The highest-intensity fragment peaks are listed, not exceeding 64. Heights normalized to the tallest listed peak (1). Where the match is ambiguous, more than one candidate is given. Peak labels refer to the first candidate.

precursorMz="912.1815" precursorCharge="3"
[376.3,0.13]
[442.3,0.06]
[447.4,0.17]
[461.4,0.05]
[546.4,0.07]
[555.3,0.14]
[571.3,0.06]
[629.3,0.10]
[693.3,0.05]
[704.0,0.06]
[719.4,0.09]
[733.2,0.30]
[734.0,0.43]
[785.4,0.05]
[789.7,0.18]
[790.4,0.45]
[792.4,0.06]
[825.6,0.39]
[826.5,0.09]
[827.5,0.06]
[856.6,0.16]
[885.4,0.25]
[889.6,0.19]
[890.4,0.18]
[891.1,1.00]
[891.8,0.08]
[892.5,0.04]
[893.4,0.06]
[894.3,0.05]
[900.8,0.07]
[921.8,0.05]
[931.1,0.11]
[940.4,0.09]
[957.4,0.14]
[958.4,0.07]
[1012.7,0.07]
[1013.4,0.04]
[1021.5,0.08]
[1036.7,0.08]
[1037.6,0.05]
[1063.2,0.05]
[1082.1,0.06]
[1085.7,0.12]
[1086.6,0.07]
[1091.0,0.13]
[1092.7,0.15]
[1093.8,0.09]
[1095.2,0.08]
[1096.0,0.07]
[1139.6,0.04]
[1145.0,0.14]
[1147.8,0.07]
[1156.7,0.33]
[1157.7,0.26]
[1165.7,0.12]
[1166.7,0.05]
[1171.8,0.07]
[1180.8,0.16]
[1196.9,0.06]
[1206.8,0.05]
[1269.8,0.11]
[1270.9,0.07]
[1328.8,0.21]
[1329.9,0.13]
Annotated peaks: 376.3 = y1 +K[+229.1629]; 447.4 = y2 +A; 546.4 = y3 +V; 693.3 = y4 +M[+15.9949]; 856.6 = y5 +Y; 1085.7 = y7 +QT; 1156.7 = y8 +A; 1269.8 = y9 +I; 704.0 = y10++ +H; 1091.0 = y17++; 1196.9 = y19++ +VL; 442.3 = b2 +[+229.1629]-IV; 555.3 = b3 +L; 921.8 = b7; 1036.7 = b8 +D; 1165.7 = b9 +E; 1328.8 = b10 +Y; 733.2 = b11++ +H; 790.4 = b12++ +I; 825.6 = b13++ +A; 889.6 = b14++ +Q; 940.4 = b15++ +T; 1021.5 = b16++ +Y; 1095.2 = b17++ +M[+15.9949]; 1145.0 = b18++ +V; 1139.6 = y8-NH3; 931.1 = b15-H2O++; 1012.7 = b16-H2O++; 957.4 = y14++ or y6; 1037.6 = b8 13C; 1086.6 = y7 13C; 1157.7 = y8 13C; 1166.7 = b9 13C; 1270.9 = y9 13C; 1329.9 = b10 13C
Proposed peptide: [+229.1629]-IVLPIGVDEYHIAQTYM[+15.9949]VAK[+229.1629]
Confidence in the match: confident, 99%
Other candidates: none in contention
Modified residues: a TMT 6/10/11-plex tag on the N-terminus, oxidation on M17 and a TMT 6/10/11-plex tag on K20
Elemental formula: C121[13C]8H206N26[15N]2O34S
Calculated mass: 2733.5181 Da
Explained intensity: 56%
Cleavages seen: 16 of 19
Protein match: Dynein heavy chain, cytoplasmic (PAPYR_1884, A0ABQ8UVI2)
Organism: Paratrimastix pyriformis
Observed mass: 2733.523 Da
Stretches of unproven order: P4-V7

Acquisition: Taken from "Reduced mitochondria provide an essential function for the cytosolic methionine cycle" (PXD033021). The analysed material came from Paratrimastix pyriformis. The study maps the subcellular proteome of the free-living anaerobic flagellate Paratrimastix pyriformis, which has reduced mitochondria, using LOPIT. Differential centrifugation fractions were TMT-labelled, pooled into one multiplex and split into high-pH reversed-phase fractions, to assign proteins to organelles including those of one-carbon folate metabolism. Experimental condition: material: cells; tmt channels: differential centrifugation subcellular fractions (LOPIT). Digestion enzyme: trypsin. The fragmentation method was CID, and the measurements were made on Orbitrap Fusion. MS2 resolution: low (0.5 m/z tolerance).